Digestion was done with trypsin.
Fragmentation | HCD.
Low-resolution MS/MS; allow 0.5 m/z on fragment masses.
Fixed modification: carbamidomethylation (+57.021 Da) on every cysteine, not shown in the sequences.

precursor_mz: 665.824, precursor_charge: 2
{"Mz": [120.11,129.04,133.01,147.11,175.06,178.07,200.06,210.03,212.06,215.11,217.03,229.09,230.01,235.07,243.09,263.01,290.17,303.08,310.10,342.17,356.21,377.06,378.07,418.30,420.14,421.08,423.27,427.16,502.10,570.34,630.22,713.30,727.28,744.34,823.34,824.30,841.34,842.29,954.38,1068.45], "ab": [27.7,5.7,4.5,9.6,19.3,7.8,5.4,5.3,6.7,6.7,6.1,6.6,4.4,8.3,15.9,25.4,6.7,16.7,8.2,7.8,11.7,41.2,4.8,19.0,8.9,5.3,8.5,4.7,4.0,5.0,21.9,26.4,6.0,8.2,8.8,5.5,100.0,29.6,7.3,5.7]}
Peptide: FDNLPNPDDRK (prob. 99%)
Chemical formula: C57H87N17O20
Monoisotopic mass: 1329.6313 Da
Explained intensity: 59%
Bond coverage: 8 of 10
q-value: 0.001
Residues the ladder does not order: F1-D2, P7-D8
Annotated peaks:
841.34: y7
377.06: b3
842.29: y7+i
263.01: b2
630.22: y5
418.30: y3
303.08: y2
147.11: y1
823.34: y7-18
235.07: a2
744.34: y6
954.38: y8
727.28: y6-17
1068.45: y9
129.04: y1-18
378.07: b3+i